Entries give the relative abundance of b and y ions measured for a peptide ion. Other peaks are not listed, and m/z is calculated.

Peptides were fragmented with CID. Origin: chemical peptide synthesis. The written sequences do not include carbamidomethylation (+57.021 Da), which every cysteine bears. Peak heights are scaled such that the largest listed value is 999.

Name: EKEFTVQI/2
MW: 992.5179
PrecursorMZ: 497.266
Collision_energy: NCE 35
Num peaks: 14
258.145 42 b2
260.160 999 y2
359.229 333 y3
367.690 42 b6++
387.187 55 b3
431.719 361 b7++
432.745 180 y7++
460.277 458 y4
534.256 180 b4
607.345 125 y5
635.304 111 b5
734.372 389 b6
736.388 291 y6
862.430 416 b7

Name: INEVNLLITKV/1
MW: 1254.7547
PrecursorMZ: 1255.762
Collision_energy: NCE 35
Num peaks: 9
456.245 130 b4
570.288 65 b5
683.372 109 b6
796.456 206 b7
909.540 369 b8
1010.588 999 b9
1028.635 33 y9
1138.683 315 b10
1142.678 87 y10

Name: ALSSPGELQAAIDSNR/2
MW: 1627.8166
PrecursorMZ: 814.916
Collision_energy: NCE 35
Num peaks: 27
359.193 10 b4
376.194 90 y3
491.221 370 y4
494.265 10 y9++
604.305 210 y5
635.823 999 y12++
642.309 40 b7
675.342 210 y6
679.339 370 y13++
722.855 260 y14++
746.379 260 y7
755.393 60 b8
779.397 40 y15++
874.438 240 y8
883.452 80 b9
954.489 100 b10
987.522 230 y9
1025.526 110 b11
1116.564 40 y10
1138.610 180 b12
1173.586 60 y11
1253.637 80 b13
1270.639 430 y12
1340.669 10 b14
1357.671 30 y13
1444.703 30 y14
1454.712 20 b15

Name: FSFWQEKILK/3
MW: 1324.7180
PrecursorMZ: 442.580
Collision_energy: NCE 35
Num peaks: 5
235.108 100 b2
472.782 120 y7++
546.316 999 y8++
589.832 639 y9++
758.477 10 y6

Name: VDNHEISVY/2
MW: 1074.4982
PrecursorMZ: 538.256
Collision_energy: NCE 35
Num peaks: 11
182.081 280 y1
215.103 20 b2
281.150 60 y2
368.182 40 y3
398.185 70 b7++
447.719 400 b8++
481.266 110 y4
595.247 70 b5
708.331 150 b6
795.363 230 b7
894.432 999 b8

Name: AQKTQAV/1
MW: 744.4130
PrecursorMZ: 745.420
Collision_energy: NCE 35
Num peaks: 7
328.198 180 b3
418.230 40 y4
429.246 460 b4
546.325 470 y5
557.304 559 b5
628.341 999 b6
674.383 30 y6

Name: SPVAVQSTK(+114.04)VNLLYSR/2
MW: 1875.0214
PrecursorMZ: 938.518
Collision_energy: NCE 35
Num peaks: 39
262.151 10 y2
284.160 50 b3
355.198 250 b4
425.214 470 y3
454.266 350 b5
506.775 20 b9++
538.298 509 y4
553.819 20 y8++
556.309 10 b10++
582.325 190 b6
604.343 50 y9++
647.859 30 y10++
651.382 330 y5
669.357 70 b7
669.872 30 b12++
711.889 50 y11++
726.414 20 b13++
761.423 120 y12++
765.425 999 y6
770.404 60 b8
796.941 450 y13++
807.946 60 b14++
846.476 160 y14++
864.494 779 y7
895.002 60 y15++
1012.542 280 b9
1106.632 440 y8
1111.611 450 b10
1207.679 579 y9
1225.654 120 b11
1294.711 969 y10
1338.738 250 b12
1422.770 919 y11
1451.822 370 b13
1521.838 230 y12
1592.875 110 y13
1614.885 210 b14
1691.944 20 y14
1701.917 70 b15

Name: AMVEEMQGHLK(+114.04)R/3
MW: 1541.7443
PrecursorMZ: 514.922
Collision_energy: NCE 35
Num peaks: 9
175.119 50 y1
203.085 60 b2
302.153 20 b3
362.714 10 y5++
492.264 30 y7++
556.785 50 y8++
621.306 310 y9++
670.841 999 y10++
736.361 10 y11++

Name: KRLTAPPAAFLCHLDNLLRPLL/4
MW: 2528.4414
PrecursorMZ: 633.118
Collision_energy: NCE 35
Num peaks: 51
285.203 23 b2
334.216 349 b6++
342.239 128 y3
382.742 151 b7++
418.261 221 b8++
453.780 360 b9++
455.255 46 y11+++
488.603 186 b13+++
492.950 23 y12+++
498.340 186 y4
499.335 58 b4
526.298 174 b14+++
527.314 267 b10++
533.835 12 y9++
541.973 105 y13+++
564.640 163 b15+++
565.652 58 y14+++
570.372 523 b5
583.856 105 b11++
589.331 58 y15+++
602.364 279 y10++
611.424 360 y5
621.682 93 y16+++
640.349 70 b17+++
654.033 476 y17+++
663.871 105 b12++
667.425 81 b6
678.044 35 b18+++
682.379 186 y11++
724.508 81 y6
730.077 279 b19+++
732.401 128 b13++
738.921 325 y12++
762.428 35 b20+++
788.943 23 b14++
800.123 209 b21+++
801.123 81 y21+++
812.456 558 y13++
835.515 105 b8
838.551 151 y7
846.456 58 b15++
847.974 639 y14++
883.493 639 y15++
903.478 290 b16++
906.552 70 b9
932.019 999 y16++
953.578 186 y8
960.020 70 b17++
980.545 58 y17++
1066.662 58 y9
1203.721 12 y10

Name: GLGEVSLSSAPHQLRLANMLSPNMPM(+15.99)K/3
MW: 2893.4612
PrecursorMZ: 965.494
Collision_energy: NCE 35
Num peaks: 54
294.148 20 y2
357.177 40 b4
367.172 10 y6++
391.201 40 y3
410.688 20 y7++
456.245 30 b5
467.230 20 y8++
522.241 40 y4
532.750 20 y9++
543.277 40 b6
589.772 10 y10++
625.291 20 y11++
636.284 20 y5
656.361 60 b7
681.833 20 y12++
688.862 20 b14++
733.337 110 y6
743.393 70 b8
759.883 30 y13++
766.913 50 b15++
816.425 120 y14++
820.369 150 y7
823.455 60 b16++
830.425 60 b9
858.973 140 b17++
880.454 50 y15++
901.463 190 b10
915.995 110 b18++
933.453 250 y8
948.984 160 y16++
981.515 80 b19++
997.510 709 y17++
998.515 270 b11
1033.029 340 y18++
1038.057 150 b20++
1064.494 40 y9
1076.545 420 y19++
1081.573 120 b21++
1120.061 999 y20++
1130.099 20 b22++
1135.574 60 b12
1176.603 310 y21++
1178.537 100 y10
1220.119 789 y22++
1249.574 80 y11
1252.641 210 b24++
1263.633 30 b13
1269.653 280 y23++
1301.167 20 b25++
1362.658 130 y12
1374.685 60 b26++
1376.717 40 b14
1419.227 10 y26++
1532.818 10 b15

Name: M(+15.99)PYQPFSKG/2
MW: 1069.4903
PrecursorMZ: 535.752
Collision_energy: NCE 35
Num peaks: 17
204.134 220 y2
245.095 579 b2
268.147 60 y5++
291.166 689 y3
332.177 420 y6++
408.159 490 b3
413.708 130 y7++
438.235 160 y4
462.235 410 y8++
498.236 250 b8++
536.217 10 b4
633.270 40 b5
663.346 440 y6
780.339 569 b6
826.409 999 y7
867.371 719 b7
923.462 330 y8